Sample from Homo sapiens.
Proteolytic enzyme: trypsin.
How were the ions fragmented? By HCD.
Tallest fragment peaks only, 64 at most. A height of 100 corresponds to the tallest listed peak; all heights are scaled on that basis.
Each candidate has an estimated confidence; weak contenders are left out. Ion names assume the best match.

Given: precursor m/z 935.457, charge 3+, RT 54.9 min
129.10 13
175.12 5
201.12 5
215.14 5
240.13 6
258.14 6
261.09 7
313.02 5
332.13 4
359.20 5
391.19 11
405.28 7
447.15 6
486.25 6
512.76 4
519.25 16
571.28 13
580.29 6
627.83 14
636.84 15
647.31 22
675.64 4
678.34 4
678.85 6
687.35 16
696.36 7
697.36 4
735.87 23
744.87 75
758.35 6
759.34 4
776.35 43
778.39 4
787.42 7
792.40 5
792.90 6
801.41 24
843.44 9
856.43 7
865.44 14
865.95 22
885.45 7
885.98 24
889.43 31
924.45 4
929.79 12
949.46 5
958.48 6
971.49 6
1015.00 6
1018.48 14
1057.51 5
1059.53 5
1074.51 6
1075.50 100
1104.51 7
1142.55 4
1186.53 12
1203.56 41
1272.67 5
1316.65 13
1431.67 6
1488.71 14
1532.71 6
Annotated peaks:
m/z 175.12: y1 +R
m/z 391.19: y3 +SE
m/z 519.25: y4 +Q
m/z 647.31: y5 +Q
m/z 776.35: y6 +E
m/z 889.43: y7 +I
m/z 1018.48: y8 +Q[Deamidated]
m/z 1075.50: y9 +G
m/z 1203.56: y10 +Q
m/z 1316.65: y11 +I
m/z 1431.67: y12 +D
m/z 1532.71: y13 +T
m/z 258.14: b2 +KE
m/z 696.36: b6
m/z 843.44: b7 +F
m/z 971.49: b8 +Q
m/z 486.25: b8²⁺
m/z 580.29: b10²⁺ +ST
m/z 1272.67: b11 +L
m/z 636.84: b11²⁺
m/z 687.35: b12²⁺ +T
m/z 1488.71: b13 +D
m/z 744.87: b13²⁺
m/z 801.41: b14²⁺ +I
m/z 865.44: b15²⁺ +Q
m/z 958.48: b17²⁺ +GQ[Deamidated]
m/z 1015.00: b18²⁺ +I
m/z 758.35: y6-H2O
m/z 759.34: y6-NH3
m/z 1057.51: y9-H2O
m/z 1186.53: y10-NH3
m/z 240.13: b2-H2O
m/z 1142.55: b10-NH3
m/z 571.28: b10-H2O²⁺
m/z 627.83: b11-H2O²⁺
m/z 678.34: b12-H2O²⁺
m/z 678.85: b12-NH3²⁺
m/z 735.87: b13-H2O²⁺
m/z 792.40: b14-H2O²⁺
m/z 792.90: b14-NH3²⁺
m/z 856.43: b15-H2O²⁺
m/z 885.45: b16-NH3²⁺
m/z 949.46: b17-H2O²⁺
m/z 929.79: parent-NH3³⁺
m/z 215.14: internal IT
Top hit: KEITSHFQSTLTDIQGQ[Deamidated]IEQQSER
Probability correct: 99%
Modified residues: deamidation on Q17
Monoisotopic mass: 2803.3624 Da
Share of listed intensity explained: 83%
Bond coverage: 17 of 23
Protein: Beta-taxilin (TXLNB, Q8N3L3)
Protein's organism: Homo sapiens
Observed mass: 2803.349 Da
Stretches of unproven order: K1-E2, I3-H6, S9-T10, S22-E23